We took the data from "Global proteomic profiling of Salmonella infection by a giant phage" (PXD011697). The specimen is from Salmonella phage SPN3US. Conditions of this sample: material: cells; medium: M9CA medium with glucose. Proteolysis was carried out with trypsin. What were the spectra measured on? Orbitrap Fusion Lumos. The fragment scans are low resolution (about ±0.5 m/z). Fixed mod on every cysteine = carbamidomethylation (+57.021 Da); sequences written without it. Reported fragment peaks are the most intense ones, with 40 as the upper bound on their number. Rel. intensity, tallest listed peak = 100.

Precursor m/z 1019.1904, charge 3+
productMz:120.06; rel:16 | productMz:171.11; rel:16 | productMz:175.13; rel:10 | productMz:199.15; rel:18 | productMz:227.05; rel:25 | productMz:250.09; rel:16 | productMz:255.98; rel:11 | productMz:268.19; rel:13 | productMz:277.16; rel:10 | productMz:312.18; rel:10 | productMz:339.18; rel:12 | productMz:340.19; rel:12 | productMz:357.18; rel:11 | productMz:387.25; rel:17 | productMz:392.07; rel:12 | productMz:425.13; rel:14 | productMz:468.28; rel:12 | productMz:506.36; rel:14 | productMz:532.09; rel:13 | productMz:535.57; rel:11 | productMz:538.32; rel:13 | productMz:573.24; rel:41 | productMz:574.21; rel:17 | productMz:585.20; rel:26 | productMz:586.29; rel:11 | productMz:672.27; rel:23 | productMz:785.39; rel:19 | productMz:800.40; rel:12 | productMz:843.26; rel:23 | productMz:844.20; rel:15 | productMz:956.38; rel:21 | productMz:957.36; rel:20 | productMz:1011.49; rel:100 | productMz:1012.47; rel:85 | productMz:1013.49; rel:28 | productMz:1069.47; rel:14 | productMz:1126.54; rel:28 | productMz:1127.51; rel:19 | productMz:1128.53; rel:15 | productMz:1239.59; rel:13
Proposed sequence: ALAM(+15.99)EPDVLLFDEPTSALDPELVGEVLR
Probability: 90%
PTMs: oxidation on M4
Calculated mass: 3054.5471 Da
Intensity explained: 51%
Residues whose order the peaks leave open: A1-A3, M4-E5, P6-V8, F11-A17, P20-E21, G24-E25, V26-L27
Ions assigned:
120.06  immonium F
175.13  y1
255.98  b3
387.25  y3
506.36  y9++
532.09  b5
573.24  y5
574.21  y5 isotope
672.27  y6
785.39  y7
843.26  b8
844.20  b8 isotope
956.38  b9
1011.49  y9
1069.47  b10
1126.54  y10
1127.51  y10 isotope
1239.59  y11